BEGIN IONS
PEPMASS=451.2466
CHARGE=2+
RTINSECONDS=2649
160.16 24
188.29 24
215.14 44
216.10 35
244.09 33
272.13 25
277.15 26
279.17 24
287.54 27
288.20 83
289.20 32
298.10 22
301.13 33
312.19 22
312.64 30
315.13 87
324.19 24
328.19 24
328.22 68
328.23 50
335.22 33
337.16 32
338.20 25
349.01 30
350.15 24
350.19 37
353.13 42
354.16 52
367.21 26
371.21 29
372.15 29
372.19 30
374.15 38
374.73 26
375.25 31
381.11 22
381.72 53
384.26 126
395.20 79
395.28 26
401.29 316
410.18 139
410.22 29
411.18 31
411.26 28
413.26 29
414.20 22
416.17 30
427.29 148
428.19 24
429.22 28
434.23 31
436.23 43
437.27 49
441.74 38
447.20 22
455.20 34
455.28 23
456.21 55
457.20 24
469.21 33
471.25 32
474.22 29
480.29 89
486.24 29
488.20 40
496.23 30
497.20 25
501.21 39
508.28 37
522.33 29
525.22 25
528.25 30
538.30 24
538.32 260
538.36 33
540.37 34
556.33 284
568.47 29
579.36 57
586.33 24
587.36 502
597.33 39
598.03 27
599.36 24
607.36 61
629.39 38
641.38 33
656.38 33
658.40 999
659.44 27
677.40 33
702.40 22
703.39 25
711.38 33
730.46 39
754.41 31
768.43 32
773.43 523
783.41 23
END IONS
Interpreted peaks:
mz,ion
216.10,a2
244.09,b2
288.20,y2
315.13,b3
371.21,int. AWL
384.26,y3-NH3
401.29,y3
486.24,int. DAWL
501.21,b4
587.36,y4
641.38,y5-NH3
658.40,y5
773.43,y6
Best hit: (+57.02)-ADAWLLR (prob. 85%)
Modified residues: carbamidomethylation on the N-terminus
Theoretical neutral mass: 900.4818 Da
Cleavages seen: 5 of 6
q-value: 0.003
Organism: Homo sapiens
Neutral mass: 900.479 Da

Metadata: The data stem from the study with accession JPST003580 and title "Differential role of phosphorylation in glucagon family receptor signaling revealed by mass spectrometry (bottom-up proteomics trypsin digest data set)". This one is from Homo sapiens. Conditions of this sample: strain: FreeStyle 293-F; material: cells; treatment: vehicle (DMSO); time: 10 min. Proteins were subjected to digestion with trypsin.